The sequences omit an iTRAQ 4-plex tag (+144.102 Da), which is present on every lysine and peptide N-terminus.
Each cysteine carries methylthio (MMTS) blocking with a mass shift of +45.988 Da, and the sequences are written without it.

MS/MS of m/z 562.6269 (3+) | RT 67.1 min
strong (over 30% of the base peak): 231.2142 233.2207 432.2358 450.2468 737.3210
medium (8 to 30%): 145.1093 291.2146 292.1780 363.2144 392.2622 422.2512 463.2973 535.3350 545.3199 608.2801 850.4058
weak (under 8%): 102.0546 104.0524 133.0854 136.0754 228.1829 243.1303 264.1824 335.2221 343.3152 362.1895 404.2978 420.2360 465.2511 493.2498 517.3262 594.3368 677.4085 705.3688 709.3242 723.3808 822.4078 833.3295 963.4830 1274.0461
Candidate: SNFDELLEMATK, 99%
Modifications: only the fixed ones
Chemical formula: C68[13C]6H120N16[15N]2O24S
Precursor error: +0.2 ppm
Bond coverage: 9 of 11
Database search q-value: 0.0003
Precursor neutral mass: 1684.859 Da
Order taken from the database: S1-F3
Peak identities: b(5) at 737.3210, b(6) at 850.4058, y(1) at 291.2146, cleaved tag at 145.1093, b(4) at 608.2801, y(2) at 392.2622, y(3) at 463.2973, y(5) at 723.3808, y(4) at 594.3368, b(7) at 963.4830, Imm-M at 104.0524, a(5) at 709.3242, a(3) at 465.2511, Imm-E at 102.0546, a(6) at 822.4078, y(5)-H2O at 705.3688, b(3) at 493.2498, y(5)(2+) at 362.1895

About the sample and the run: Species in the dataset: Triticum aestivum and Triticum turgidum subsp. durum. The sample: material: wholemeal flour (grain); extract: total extractable protein (50% 1-propanol, Tris-HCl, DTT), tryptic peptides; itraq mix: control cultivar (114, 116) and ATI-silenced line (115, 117). The protease here was trypsin. What were the spectra measured on? Q Exactive HF.